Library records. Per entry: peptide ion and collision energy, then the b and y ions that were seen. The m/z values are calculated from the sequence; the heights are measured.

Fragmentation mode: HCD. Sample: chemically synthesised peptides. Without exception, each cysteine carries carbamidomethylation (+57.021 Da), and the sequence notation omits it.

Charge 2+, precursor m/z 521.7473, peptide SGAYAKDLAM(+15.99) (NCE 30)
145.061 60 b2
166.053 97 y1
216.098 58 b3
237.090 34 y2
379.161 7 b4
414.202 10 y7 2+
449.721 3 y8 2+
450.198 8 b5
465.201 5 y4
478.231 5 y9 2+
593.296 45 y5
664.333 100 y6
693.320 12 b7
806.404 17 b8
827.397 74 y7
877.441 29 b9
898.434 13 y8
955.455 4 y9

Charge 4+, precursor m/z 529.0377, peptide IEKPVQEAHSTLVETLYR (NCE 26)
175.119 11 y1
226.137 4 y3 2+
243.134 8 b2
276.661 10 y4 2+
338.182 43 y2
341.182 2 y5 2+
371.229 2 b3
373.865 1 b10 3+
390.716 2 y6 2+
407.547 8 b11 3+
445.242 4 b12 3+
451.266 31 y3
516.777 4 b9 2+
521.279 2 b14 3+
549.290 2 y14 3+
552.314 71 y4
554.961 2 b15 3+
560.293 4 b10 2+
610.817 34 b11 2+
624.339 4 y16 3+
645.346 9 y11 2+
667.359 100 b12 2+
681.357 62 y5
709.867 1 y12 2+
716.893 43 b13 2+
780.425 7 y6
781.415 23 b14 2+
823.431 7 y14 2+
824.451 1 b7
831.938 5 b15 2+
871.957 3 y15 2+
893.509 2 y7

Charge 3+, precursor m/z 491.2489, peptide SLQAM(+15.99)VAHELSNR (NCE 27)
175.119 2 y1
201.123 30 b2
329.182 5 b3
376.194 5 y3
378.193 6 y6 2+
400.219 2 b4
413.712 10 y7 2+
463.246 11 y8 2+
489.278 7 y4
536.764 20 y9 2+
572.282 90 y10 2+
618.321 11 y5
636.312 100 y11 2+
692.854 1 y12 2+
755.379 14 y6
826.417 11 y7
925.485 4 y8
1072.520 2 y9

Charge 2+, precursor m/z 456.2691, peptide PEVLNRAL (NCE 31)
132.102 4 y1
227.103 64 b2
326.171 12 b3
355.203 3 b6 2+
359.240 4 y3
390.722 2 b7 2+
473.283 22 y4
586.367 54 y5
685.436 100 y6
814.478 90 y7

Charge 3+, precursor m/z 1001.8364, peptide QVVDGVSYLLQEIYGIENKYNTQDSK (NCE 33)
147.113 13 y1
228.134 100 b2
234.145 58 y2
327.203 26 b3
349.172 32 y3
442.230 5 b4
477.230 12 y4
499.251 14 b5
549.265 3 y9 2+
578.278 39 y5
598.320 5 b6
670.328 4 y11 2+
685.352 3 b7
692.321 58 y6
698.839 11 y12 2+
780.370 14 y13 2+
836.912 5 y14 2+
848.415 7 b8
855.384 53 y7
901.434 7 y15 2+
961.499 5 b9
965.463 11 y16 2+
983.479 26 y8
1022.005 13 y17 2+
1078.547 13 y18 2+
1097.522 36 y9
1160.079 4 y19 2+
1203.595 17 y20 2+
1226.565 41 y10
1281.640 5 y22 2+
1339.153 5 y23 2+
1339.649 22 y11
1388.687 4 y24 2+
1396.670 61 y12
1559.734 66 y13
1672.818 18 y14
1801.860 12 y15
1929.919 4 y16

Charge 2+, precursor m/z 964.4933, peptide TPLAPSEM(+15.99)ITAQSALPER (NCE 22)
175.119 3 y1
199.108 4 b2
312.192 19 b3
383.229 76 b4
401.214 53 y3
480.282 2 b5
514.298 8 y4
567.314 2 b6
585.336 4 y5
672.367 8 y6
696.356 4 b7
773.383 100 y14 2+
800.426 7 y7
808.901 37 y15 2+
843.392 2 b8
865.443 11 y16 2+
871.463 8 y8
913.969 15 y17 2+
956.476 9 b9
972.511 15 y9
1057.523 4 b10
1085.595 4 y10
1128.561 3 b11
1232.630 7 y11
1256.619 4 b12
1343.651 2 b13
1361.673 2 y12
1414.688 4 b14
1448.705 4 y13
1527.772 24 b15
1545.758 94 y14
1616.795 9 y15
1729.879 3 y16

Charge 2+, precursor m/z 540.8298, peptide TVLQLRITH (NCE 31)
156.077 76 y1
201.123 63 b2
257.124 13 y2
314.207 8 b3
356.229 2 b6 2+
370.208 2 y3
384.230 6 y6 2+
440.772 84 y7 2+
442.266 4 b4
490.306 14 y8 2+
526.310 16 y4
639.394 31 y5
711.451 8 b6
767.452 48 y6
824.535 11 b7
880.536 100 y7
925.583 29 b8

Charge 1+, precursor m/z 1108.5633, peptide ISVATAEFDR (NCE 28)
175.119 100 y1
201.123 1 b2
290.146 4 y2
300.192 2 b3
371.229 3 b4
437.214 25 y3
472.277 2 b5
543.314 4 b6
566.257 3 y4
637.294 4 y5
672.356 5 b7
738.342 3 y6
809.379 4 y7
819.425 2 b8
908.447 3 y8
934.452 4 b9
995.479 2 y9

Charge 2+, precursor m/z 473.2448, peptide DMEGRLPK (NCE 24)
147.113 3 y1
244.166 31 y2
247.075 40 b2
285.690 2 y5 2+
350.211 22 y6 2+
351.666 5 b6 2+
357.250 4 y3
376.117 9 b3
400.192 6 b7 2+
415.731 97 y7 2+
513.351 2 y4
570.372 58 y5
589.240 12 b5
699.415 100 y6
702.324 41 b6
799.377 1 b7